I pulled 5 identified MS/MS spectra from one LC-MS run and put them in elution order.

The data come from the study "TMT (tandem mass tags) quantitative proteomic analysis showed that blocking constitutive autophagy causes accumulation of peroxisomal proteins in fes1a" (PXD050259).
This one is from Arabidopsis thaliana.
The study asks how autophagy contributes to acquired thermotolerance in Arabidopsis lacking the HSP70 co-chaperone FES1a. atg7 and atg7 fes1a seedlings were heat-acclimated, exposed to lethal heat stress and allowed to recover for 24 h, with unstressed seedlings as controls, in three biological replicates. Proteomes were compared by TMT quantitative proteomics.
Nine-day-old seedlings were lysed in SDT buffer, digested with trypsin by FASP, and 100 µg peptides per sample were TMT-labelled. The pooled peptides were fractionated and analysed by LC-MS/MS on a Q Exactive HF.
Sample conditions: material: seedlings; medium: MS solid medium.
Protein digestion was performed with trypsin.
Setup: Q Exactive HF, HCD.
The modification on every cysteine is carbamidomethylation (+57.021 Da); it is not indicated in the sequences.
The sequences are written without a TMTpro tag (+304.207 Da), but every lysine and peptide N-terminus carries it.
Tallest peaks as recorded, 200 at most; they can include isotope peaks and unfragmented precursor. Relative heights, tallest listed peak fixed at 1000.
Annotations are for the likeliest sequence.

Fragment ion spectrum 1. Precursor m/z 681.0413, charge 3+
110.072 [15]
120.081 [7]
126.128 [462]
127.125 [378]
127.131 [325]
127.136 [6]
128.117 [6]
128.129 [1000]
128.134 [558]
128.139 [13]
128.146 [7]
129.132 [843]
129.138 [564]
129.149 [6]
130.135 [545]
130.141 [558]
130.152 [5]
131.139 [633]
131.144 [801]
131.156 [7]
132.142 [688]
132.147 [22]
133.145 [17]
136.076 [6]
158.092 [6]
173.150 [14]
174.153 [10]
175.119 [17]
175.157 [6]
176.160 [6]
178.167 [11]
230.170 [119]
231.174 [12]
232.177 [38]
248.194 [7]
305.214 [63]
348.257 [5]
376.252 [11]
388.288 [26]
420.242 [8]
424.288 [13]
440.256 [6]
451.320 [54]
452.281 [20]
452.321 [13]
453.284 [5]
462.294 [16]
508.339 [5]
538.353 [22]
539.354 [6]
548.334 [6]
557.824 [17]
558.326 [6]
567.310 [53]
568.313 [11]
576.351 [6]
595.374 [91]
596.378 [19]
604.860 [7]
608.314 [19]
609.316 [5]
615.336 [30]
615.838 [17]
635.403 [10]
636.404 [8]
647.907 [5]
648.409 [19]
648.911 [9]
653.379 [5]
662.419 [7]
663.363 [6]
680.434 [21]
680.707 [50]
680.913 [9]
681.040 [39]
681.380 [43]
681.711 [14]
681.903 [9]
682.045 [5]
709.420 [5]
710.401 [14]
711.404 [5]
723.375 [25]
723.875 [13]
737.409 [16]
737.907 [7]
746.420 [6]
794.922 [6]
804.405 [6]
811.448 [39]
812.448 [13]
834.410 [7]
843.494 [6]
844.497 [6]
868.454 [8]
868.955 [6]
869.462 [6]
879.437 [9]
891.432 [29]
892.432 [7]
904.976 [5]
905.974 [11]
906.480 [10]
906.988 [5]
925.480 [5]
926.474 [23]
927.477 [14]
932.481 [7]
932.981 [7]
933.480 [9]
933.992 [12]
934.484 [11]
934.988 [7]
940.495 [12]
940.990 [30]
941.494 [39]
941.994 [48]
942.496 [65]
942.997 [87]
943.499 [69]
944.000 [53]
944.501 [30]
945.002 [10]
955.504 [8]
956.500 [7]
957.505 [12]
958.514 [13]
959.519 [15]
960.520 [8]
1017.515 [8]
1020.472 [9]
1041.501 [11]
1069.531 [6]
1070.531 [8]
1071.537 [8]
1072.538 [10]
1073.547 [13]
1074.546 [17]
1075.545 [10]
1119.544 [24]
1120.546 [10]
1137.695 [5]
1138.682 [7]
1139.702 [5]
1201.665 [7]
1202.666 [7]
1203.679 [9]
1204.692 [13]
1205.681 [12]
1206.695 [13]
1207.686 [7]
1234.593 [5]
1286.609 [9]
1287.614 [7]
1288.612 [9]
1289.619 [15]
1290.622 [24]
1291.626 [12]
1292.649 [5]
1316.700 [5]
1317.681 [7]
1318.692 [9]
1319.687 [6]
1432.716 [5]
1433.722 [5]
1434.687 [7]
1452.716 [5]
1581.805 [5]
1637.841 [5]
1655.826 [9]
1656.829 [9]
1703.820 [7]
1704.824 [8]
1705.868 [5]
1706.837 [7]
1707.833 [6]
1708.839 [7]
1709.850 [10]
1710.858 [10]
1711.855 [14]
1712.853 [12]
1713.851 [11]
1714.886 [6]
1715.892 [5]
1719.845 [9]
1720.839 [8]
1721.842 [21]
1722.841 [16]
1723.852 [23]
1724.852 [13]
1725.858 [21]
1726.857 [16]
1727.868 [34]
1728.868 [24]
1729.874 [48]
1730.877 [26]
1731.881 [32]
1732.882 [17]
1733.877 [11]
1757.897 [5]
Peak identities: 451.32 is y1 | 538.35 is y2 | 595.37 is y3 | 710.40 is y4 | 811.45 is y5 | 926.47 is y6 | 1041.50 is y7 | 737.41 is y8++ | 794.92 is y9++ | 452.28 is b1 | 567.31 is b2 | 557.82 is b4++ | 615.34 is b5++ | 723.38 is b7++ | 424.29 is a1 | 680.71 is precursor+++ | 663.36 is internal-DKD | 120.08 is immonium F | 305.21 is intact tag | 126.13 is tag reporter | 127.13 is tag reporter | 127.13 is tag reporter | 127.14 is tag reporter | 128.13 is tag reporter | 128.13 is tag reporter | 128.14 is tag reporter | 129.13 is tag reporter | 129.14 is tag reporter | 130.14 is tag reporter | 130.14 is tag reporter | 131.14 is tag reporter | 131.14 is tag reporter | 132.14 is tag reporter | 132.15 is tag reporter | 133.15 is tag reporter | 452.32 is y1 M+1 | 453.28 is b1 M+1 | 539.35 is y2 M+1 | 558.33 is b4++ M+1 | 568.31 is b2 M+1 | 596.38 is y3 M+1 | 615.84 is b5++ M+1 | 681.04 is precursor+++ M+1 | 681.38 is precursor+++ M+2 | 681.71 is precursor+++ M+3 | 711.40 is y4 M+1 | 723.88 is b7++ M+1 | 737.91 is y8++ M+1 | 812.45 is y5 M+1 | 927.48 is y6 M+1
Candidate: FDKDDTDGSK as its M+1 isotope
Confidence: 99%
Formula: C70[13C]21H145N15[15N]6O30; Explained intensity: 80%; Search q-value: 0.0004; Neutral mass: 2040.102 Da (M+1 peak)

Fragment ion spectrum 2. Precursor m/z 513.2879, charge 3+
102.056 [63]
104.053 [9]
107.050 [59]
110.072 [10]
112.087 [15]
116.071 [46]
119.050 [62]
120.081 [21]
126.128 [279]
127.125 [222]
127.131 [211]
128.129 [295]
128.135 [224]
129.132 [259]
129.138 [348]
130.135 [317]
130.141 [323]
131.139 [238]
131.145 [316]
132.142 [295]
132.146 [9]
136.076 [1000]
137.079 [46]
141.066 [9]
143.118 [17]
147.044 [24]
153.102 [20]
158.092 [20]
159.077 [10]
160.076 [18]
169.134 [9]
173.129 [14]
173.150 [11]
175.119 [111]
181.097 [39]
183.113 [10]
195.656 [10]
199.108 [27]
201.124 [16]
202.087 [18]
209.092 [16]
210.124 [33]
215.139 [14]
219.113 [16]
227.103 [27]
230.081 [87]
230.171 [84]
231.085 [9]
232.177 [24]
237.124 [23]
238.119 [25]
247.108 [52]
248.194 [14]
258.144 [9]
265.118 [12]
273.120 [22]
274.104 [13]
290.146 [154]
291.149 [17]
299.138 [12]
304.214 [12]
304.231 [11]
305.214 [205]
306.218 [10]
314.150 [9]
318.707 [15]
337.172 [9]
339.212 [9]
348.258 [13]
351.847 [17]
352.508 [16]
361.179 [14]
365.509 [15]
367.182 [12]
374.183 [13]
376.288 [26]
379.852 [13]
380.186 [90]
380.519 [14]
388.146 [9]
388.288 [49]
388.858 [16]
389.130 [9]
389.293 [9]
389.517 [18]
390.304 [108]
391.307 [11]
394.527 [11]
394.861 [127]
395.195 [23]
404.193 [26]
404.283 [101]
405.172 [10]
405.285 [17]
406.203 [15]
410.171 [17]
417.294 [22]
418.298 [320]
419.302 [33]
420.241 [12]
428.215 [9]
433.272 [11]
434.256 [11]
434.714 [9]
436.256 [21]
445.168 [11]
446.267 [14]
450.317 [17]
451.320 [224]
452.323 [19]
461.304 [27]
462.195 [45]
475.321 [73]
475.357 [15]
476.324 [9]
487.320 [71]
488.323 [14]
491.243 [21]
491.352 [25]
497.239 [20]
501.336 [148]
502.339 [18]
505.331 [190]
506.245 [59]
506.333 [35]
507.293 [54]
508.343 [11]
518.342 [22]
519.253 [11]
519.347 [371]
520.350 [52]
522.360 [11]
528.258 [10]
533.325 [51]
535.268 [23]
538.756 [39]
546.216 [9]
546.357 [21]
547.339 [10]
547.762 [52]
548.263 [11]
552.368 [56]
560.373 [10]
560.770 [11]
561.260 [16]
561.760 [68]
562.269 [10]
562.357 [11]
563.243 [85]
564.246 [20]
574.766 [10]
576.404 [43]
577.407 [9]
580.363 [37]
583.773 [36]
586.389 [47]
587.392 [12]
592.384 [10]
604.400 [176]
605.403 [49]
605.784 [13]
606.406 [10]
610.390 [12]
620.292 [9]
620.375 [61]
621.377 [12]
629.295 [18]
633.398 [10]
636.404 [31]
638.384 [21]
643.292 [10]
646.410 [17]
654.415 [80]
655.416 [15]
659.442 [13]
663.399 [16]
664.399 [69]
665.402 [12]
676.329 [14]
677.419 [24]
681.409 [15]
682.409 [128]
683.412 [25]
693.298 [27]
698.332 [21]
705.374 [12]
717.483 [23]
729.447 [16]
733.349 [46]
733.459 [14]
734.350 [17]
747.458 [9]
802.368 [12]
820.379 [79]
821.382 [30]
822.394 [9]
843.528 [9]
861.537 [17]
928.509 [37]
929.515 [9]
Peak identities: 175.12 is y1 | 290.15 is y2 | 405.17 is y3 | 462.20 is y4 | 563.24 is y5 | 676.33 is y6 | 733.35 is y7 | 367.18 is y7++ | 820.38 is y8 | 404.28 is b1 | 505.33 is b2 | 604.40 is b3 | 717.48 is b4 | 861.54 is b6 | 158.09 is y1-NH3 | 273.12 is y2-NH3 | 388.15 is y3-NH3 | 445.17 is y4-NH3 | 546.22 is y5-NH3 | 802.37 is y8-H2O | 487.32 is b2-H2O | 586.39 is b3-H2O | 843.53 is b6-H2O | 376.29 is a1 | 576.40 is a3 | 112.09 is immonium R-NH3 | 305.21 is intact tag | 126.13 is tag reporter | 127.13 is tag reporter | 127.13 is tag reporter | 128.13 is tag reporter | 128.14 is tag reporter | 129.13 is tag reporter | 129.14 is tag reporter | 130.14 is tag reporter | 130.14 is tag reporter | 131.14 is tag reporter | 131.15 is tag reporter | 132.14 is tag reporter | 132.15 is tag reporter | 291.15 is y2 M+1 | 306.22 is intact tag M+1 | 405.29 is b1 M+1 | 488.32 is b2-H2O M+1 | 506.33 is b2 M+1 | 564.25 is y5 M+1 | 577.41 is a3 M+1 | 587.39 is b3-H2O M+1 | 605.40 is b3 M+1 | 606.41 is b3 M+2 | 734.35 is y7 M+1 | 821.38 is y8 M+1
Candidate: VTVISGLTGDDR as its M+1 isotope
Confidence: 99%
Formula: C59[13C]7H114N16[15N]2O23; Explained intensity: 48%; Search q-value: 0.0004; Neutral mass: 1536.842 Da (M+1 peak)

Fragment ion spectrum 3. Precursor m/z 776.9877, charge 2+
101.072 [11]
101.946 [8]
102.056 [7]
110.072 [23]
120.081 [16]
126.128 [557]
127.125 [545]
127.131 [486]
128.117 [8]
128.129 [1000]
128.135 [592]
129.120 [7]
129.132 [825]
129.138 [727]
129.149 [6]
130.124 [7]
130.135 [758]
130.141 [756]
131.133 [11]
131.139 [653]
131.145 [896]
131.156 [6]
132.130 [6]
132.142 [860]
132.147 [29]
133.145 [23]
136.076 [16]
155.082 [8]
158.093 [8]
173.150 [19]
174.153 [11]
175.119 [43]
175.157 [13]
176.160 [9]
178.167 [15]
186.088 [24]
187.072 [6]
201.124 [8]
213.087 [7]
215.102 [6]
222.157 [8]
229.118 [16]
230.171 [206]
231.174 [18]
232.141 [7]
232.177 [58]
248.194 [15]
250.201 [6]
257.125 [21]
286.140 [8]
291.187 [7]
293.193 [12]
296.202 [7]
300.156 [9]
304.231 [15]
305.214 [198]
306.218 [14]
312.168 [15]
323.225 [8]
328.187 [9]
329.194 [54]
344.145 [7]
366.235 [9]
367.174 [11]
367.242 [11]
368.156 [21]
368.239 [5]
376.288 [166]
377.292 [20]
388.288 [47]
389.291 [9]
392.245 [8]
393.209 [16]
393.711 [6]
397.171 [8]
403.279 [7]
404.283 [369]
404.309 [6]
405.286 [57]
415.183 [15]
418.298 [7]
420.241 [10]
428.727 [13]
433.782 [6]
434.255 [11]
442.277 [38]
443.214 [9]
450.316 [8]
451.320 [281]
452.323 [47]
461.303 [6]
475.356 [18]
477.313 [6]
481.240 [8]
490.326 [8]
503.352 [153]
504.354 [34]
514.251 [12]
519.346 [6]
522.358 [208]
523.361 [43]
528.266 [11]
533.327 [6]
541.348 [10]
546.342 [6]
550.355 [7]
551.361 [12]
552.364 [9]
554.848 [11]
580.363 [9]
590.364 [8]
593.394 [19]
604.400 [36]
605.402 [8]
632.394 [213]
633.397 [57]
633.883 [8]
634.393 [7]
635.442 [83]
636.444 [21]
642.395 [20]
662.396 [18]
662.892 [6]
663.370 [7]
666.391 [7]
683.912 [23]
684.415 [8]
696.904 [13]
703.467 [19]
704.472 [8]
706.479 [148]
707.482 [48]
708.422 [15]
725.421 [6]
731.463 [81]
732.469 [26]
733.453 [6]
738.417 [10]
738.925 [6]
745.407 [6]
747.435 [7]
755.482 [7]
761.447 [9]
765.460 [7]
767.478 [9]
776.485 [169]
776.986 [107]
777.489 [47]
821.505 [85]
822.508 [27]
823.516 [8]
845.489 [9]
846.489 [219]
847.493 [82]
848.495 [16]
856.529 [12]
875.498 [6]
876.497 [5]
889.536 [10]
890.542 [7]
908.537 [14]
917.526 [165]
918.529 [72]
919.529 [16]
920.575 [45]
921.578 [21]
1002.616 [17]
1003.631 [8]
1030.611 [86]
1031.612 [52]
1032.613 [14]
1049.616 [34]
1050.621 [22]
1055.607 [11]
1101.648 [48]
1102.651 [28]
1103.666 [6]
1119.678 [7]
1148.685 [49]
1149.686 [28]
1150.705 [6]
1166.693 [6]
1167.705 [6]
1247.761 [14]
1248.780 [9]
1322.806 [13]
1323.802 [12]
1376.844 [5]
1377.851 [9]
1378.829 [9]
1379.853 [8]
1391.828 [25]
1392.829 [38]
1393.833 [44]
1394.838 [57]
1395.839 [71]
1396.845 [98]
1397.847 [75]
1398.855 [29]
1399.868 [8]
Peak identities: 451.32 is y1 | 522.36 is y2 | 635.44 is y3 | 706.48 is y4 | 821.51 is y5 | 920.58 is y6 | 1049.62 is y7 | 1148.69 is y8 | 404.28 is b1 | 503.35 is b2 | 632.39 is b3 | 731.46 is b4 | 846.49 is b5 | 917.53 is b6 | 1030.61 is b7 | 1101.65 is b8 | 376.29 is a1 | 475.36 is a2 | 604.40 is a3 | 703.47 is a4 | 889.54 is a6 | 1002.62 is a7 | 767.48 is precursor-H2O++ | 776.49 is precursor++ | 187.07 is internal-DA | 201.12 is internal-VE-CO | 215.10 is internal-VD | 229.12 is internal-VE | 286.14 is internal-VDA | 300.16 is internal-DAL | 328.19 is internal-VEV | 344.15 is internal-EVD | 415.18 is internal-EVDA | 443.21 is internal-VEVD | 102.06 is immonium E | 305.21 is intact tag | 126.13 is tag reporter | 127.13 is tag reporter | 127.13 is tag reporter | 128.13 is tag reporter | 128.14 is tag reporter | 129.13 is tag reporter | 129.14 is tag reporter | 130.14 is tag reporter | 130.14 is tag reporter | 131.13 is tag reporter | 131.14 is tag reporter | 131.15 is tag reporter | 132.14 is tag reporter | 132.15 is tag reporter | 133.15 is tag reporter | 306.22 is intact tag M+1 | 377.29 is a1 M+1 | 405.29 is b1 M+1 | 452.32 is y1 M+1 | 504.35 is b2 M+1 | 523.36 is y2 M+1 | 605.40 is a3 M+1 | 633.40 is b3 M+1 | 636.44 is y3 M+1 | 704.47 is a4 M+1 | 707.48 is y4 M+1 | 732.47 is b4 M+1 | 776.99 is precursor++ M+1 | 777.49 is precursor++ M+2 | 822.51 is y5 M+1 | 823.52 is y5 M+2 | 847.49 is b5 M+1 | 848.50 is b5 M+2 | 890.54 is a6 M+1 | 918.53 is b6 M+1 | 919.53 is b6 M+2 | 921.58 is y6 M+1 | 1031.61 is b7 M+1 | 1032.61 is b7 M+2 | 1050.62 is y7 M+1 | 1102.65 is b8 M+1 | 1149.69 is y8 M+1
Candidate: VVEVDALAK as its M+1 isotope
Confidence: 99%
Formula: C58[13C]14H124N12[15N]4O20; Explained intensity: 87%; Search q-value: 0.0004; Neutral mass: 1551.961 Da (M+1 peak)

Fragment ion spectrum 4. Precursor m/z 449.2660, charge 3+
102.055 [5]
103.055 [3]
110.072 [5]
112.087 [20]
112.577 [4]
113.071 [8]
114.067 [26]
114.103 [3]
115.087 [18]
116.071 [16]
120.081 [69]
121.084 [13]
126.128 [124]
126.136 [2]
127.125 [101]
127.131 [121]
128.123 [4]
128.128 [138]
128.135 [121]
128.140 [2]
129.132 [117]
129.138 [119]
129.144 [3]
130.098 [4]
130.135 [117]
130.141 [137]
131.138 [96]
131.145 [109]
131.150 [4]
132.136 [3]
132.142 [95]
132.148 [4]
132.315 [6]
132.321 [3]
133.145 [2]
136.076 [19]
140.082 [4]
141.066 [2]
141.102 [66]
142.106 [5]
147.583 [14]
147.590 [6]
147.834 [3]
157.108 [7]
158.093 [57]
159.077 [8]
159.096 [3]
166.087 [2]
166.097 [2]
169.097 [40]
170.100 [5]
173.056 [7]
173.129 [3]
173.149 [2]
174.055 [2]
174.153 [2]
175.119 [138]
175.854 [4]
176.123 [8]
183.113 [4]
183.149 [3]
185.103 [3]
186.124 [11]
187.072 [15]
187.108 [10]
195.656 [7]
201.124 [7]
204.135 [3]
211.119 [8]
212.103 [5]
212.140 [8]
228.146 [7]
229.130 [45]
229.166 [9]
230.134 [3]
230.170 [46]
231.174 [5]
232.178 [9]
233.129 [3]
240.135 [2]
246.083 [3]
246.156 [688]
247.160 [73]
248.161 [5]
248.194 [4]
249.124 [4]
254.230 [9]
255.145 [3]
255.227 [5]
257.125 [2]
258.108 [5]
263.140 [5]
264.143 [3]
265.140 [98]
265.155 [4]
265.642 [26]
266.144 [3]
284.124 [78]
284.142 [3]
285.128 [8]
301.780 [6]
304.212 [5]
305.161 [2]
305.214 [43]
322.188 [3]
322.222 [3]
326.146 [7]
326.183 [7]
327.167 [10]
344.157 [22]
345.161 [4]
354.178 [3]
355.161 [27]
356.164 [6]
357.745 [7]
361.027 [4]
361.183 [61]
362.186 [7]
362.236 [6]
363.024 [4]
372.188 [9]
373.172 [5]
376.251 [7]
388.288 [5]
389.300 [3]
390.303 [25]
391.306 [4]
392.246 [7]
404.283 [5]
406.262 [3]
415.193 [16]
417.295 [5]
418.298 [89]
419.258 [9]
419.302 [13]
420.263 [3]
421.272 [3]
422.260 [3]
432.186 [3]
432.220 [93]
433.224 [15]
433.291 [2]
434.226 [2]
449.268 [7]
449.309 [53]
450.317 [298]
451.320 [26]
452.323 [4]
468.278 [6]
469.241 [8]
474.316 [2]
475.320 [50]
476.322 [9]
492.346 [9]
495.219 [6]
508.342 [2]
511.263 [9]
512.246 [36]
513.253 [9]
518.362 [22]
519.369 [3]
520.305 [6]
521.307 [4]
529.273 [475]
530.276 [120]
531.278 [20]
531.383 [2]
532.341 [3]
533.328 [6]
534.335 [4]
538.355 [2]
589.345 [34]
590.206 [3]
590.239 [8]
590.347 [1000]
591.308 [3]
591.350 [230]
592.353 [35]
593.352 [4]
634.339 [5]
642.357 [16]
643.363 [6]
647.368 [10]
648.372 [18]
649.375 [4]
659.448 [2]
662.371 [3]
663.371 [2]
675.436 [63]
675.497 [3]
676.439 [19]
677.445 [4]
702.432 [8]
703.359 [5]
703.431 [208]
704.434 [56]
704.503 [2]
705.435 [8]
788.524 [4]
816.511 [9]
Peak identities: 175.12 is y1 | 246.16 is y2 | 361.18 is y3 | 432.22 is y4 | 529.27 is y5 | 265.14 is y5++ | 642.36 is y6 | 418.30 is b1 | 475.32 is b2 | 590.35 is b3 | 703.43 is b4 | 816.51 is b5 | 157.11 is y1-H2O | 158.09 is y1-NH3 | 228.15 is y2-H2O | 229.13 is y2-NH3 | 344.16 is y3-NH3 | 415.19 is y4-NH3 | 511.26 is y5-H2O | 512.25 is y5-NH3 | 390.30 is a1 | 675.44 is a4 | 788.52 is a5 | 141.10 is internal-PA-CO | 159.08 is internal-AD-CO | 169.10 is internal-PA | 173.06 is internal-GD | 187.07 is internal-AD | 258.11 is internal-ADA | 284.12 is internal-PAD | 355.16 is internal-PADA | 112.09 is immonium R-NH3 | 305.21 is intact tag | 126.13 is tag reporter | 126.14 is tag reporter | 127.13 is tag reporter | 127.13 is tag reporter | 128.12 is tag reporter | 128.13 is tag reporter | 128.14 is tag reporter | 128.14 is tag reporter | 129.13 is tag reporter | 129.14 is tag reporter | 129.14 is tag reporter | 130.14 is tag reporter | 130.14 is tag reporter | 131.14 is tag reporter | 131.15 is tag reporter | 131.15 is tag reporter | 132.14 is tag reporter | 132.14 is tag reporter | 132.15 is tag reporter | 133.15 is tag reporter | 142.11 is internal-PA-CO M+1 | 159.10 is y1-NH3 M+1 | 170.10 is internal-PA M+1 | 176.12 is y1 M+1 | 230.13 is y2-NH3 M+1 | 247.16 is y2 M+1 | 248.16 is y2 M+2 | 265.64 is y5++ M+1 | 266.14 is y5++ M+2 | 285.13 is internal-PAD M+1 | 345.16 is y3-NH3 M+1 | 356.16 is internal-PADA M+1 | 362.19 is y3 M+1 | 391.31 is a1 M+1 | 419.30 is b1 M+1 | 433.22 is y4 M+1 | 434.23 is y4 M+2 | 476.32 is b2 M+1 | 513.25 is y5-NH3 M+1 | 530.28 is y5 M+1 | 531.28 is y5 M+2 | 591.35 is b3 M+1 | 592.35 is b3 M+2 | 593.35 is b3 M+3 | 643.36 is y6 M+1 | 676.44 is a4 M+1 | 677.45 is a4 M+2 | 704.43 is b4 M+1 | 705.44 is b4 M+2
Candidate: LGDIIPADAR as its M+1 isotope
Confidence: 99%
Formula: C53[13C]7H102N14[15N]2O18; Explained intensity: 83%; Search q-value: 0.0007; Neutral mass: 1344.776 Da (M+1 peak)

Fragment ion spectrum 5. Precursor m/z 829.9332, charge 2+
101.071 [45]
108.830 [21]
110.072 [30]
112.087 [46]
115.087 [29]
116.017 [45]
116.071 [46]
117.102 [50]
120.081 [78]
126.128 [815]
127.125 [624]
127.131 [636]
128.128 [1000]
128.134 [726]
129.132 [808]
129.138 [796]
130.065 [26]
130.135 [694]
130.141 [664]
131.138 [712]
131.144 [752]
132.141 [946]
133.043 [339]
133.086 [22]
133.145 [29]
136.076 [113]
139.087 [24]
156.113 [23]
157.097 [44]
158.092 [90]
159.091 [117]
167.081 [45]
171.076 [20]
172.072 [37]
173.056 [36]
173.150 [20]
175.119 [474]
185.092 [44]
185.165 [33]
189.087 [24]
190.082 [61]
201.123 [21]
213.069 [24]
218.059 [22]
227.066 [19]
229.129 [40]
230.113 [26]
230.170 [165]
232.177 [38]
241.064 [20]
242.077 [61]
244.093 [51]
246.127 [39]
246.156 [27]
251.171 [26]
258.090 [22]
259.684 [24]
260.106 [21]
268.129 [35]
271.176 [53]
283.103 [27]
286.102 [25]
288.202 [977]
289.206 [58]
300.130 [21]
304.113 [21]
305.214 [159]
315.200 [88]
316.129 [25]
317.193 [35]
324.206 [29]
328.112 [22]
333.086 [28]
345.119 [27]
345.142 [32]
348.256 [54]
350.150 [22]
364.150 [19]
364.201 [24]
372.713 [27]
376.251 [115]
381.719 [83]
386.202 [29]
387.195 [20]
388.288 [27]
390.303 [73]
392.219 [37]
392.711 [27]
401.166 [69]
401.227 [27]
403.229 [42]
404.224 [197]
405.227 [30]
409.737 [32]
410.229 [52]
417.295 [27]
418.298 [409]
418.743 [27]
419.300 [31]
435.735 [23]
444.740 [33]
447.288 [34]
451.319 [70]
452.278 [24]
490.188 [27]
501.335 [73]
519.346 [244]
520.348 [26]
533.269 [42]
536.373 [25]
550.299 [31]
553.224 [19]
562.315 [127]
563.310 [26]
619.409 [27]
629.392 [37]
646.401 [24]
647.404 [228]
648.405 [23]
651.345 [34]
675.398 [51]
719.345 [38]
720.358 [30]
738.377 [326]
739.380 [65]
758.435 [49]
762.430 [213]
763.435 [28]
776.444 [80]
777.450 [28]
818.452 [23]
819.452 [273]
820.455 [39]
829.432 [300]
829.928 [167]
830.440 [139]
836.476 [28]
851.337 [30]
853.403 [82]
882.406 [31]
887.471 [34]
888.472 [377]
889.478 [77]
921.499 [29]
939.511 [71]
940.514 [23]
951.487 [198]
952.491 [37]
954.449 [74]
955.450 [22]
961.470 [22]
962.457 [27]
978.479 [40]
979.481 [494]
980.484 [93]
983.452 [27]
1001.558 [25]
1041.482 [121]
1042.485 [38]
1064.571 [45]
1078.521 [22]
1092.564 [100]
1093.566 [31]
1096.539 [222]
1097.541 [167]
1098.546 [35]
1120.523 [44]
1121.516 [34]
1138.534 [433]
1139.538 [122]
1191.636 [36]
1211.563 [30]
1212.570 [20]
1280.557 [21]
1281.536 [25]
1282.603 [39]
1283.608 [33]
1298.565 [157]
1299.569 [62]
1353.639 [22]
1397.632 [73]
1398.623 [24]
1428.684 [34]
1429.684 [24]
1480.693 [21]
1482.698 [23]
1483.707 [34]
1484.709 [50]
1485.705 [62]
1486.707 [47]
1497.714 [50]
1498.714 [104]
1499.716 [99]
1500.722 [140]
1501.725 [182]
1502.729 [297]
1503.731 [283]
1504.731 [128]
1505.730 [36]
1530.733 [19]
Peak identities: 175.12 is y1 | 246.16 is y2 | 317.19 is y3 | 404.22 is y4 | 533.27 is y5 | 719.35 is y6 | 882.41 is y7 | 983.45 is y8 | 1096.54 is y9 | 1211.56 is y10 | 1282.60 is y11 | 376.25 is b1 | 447.29 is b2 | 562.32 is b3 | 675.40 is b4 | 776.44 is b5 | 939.51 is b6 | 158.09 is y1-NH3 | 229.13 is y2-NH3 | 387.20 is y4-NH3 | 1078.52 is y9-H2O | 758.44 is b5-H2O | 921.50 is b6-H2O | 348.26 is a1 | 647.40 is a4 | 829.43 is precursor++ | 230.11 is internal-SAA | 112.09 is immonium R-NH3 | 136.08 is immonium Y | 159.09 is immonium W | 305.21 is intact tag | 126.13 is tag reporter | 127.13 is tag reporter | 127.13 is tag reporter | 128.13 is tag reporter | 128.13 is tag reporter | 129.13 is tag reporter | 129.14 is tag reporter | 130.14 is tag reporter | 130.14 is tag reporter | 131.14 is tag reporter | 131.14 is tag reporter | 132.14 is tag reporter | 133.15 is tag reporter | 405.23 is y4 M+1 | 648.41 is a4 M+1 | 777.45 is b5 M+1 | 829.93 is precursor++ M+1 | 940.51 is b6 M+1 | 1097.54 is y9 M+1 | 1098.55 is y9 M+2 | 1212.57 is y10 M+1 | 1283.61 is y11 M+1
Candidate: AADLTYWESAAR as its M+1 isotope
Confidence: 99%
Formula: C68[13C]7H113N17[15N]2O23; Explained intensity: 54%; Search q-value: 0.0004; Neutral mass: 1657.852 Da (M+1 peak)